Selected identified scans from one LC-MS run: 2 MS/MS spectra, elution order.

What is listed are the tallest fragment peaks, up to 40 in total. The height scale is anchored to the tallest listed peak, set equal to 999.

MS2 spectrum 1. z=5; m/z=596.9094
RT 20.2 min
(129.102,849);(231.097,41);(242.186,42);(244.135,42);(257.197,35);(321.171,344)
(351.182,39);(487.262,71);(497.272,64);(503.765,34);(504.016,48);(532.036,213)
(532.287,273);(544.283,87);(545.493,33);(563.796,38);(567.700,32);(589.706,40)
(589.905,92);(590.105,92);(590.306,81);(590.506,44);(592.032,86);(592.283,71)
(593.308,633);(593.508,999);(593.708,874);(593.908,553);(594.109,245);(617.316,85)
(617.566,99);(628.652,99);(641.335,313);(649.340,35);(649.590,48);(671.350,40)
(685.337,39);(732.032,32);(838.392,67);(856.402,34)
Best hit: EEKKPEDIKKEEKDQDELKPGPTNR
Confidence: 0.90
Bond coverage: 8 of 24; Taxon: Homo sapiens
Assignments: 487.262 (y4) | 244.135 (y4 2+) | 544.283 (y5 +G) | 641.335 (y6 +P) | 321.171 (y6 2+) | 563.796 (y10 2+) | 685.337 (y12 2+ +DQ) | 628.652 (y16 3+) | 671.350 (y17 3+ +K) | 856.402 (b7) | 497.272 (b4-H2O) | 838.392 (b7-H2O) | 231.097 (a2) | 593.308 (p-H2O 5+) | 593.508 (p-NH3 5+) | 242.186 (internal IK) | 257.197 (internal KK) | 593.708 (p-NH3 5+ 13C) | 593.908 (p-NH3 5+ 13C2) | 594.109 (p-NH3 5+ 13C3)

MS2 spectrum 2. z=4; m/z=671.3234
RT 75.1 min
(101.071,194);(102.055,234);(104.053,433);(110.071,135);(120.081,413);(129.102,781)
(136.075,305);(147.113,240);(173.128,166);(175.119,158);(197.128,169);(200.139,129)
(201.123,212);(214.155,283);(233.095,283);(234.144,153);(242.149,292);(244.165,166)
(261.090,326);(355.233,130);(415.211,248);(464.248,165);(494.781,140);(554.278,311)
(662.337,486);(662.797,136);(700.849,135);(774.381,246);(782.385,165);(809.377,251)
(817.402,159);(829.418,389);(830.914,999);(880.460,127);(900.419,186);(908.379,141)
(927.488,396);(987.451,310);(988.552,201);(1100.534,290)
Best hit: MEEFKDQLPADEC[+57.0215]NKLKEEISK at M+1
Confidence: 0.90
Bond coverage: 6 of 21; Taxon: Homo sapiens
Assignments: 147.113 (y1 +K) | 234.144 (y2 +S) | 782.385 (y13 2+) | 830.914 (y14 2+ +P) | 554.278 (y14 3+) | 261.090 (b2 +ME) | 908.379 (b7) | 129.102 (y1-H2O) | 233.095 (a2) | 101.071 (Imm-Q) | 102.055 (Imm-E) | 104.053 (Imm-M) | 120.081 (Imm-F)

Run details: The material is from Homo sapiens. Recorded for this sample: method: strong cation exchange fractionation; extract: strong cation exchange peptide fraction; fraction: SCX fraction 5. Proteins were proteolysed with trypsin. Fragmented by HCD.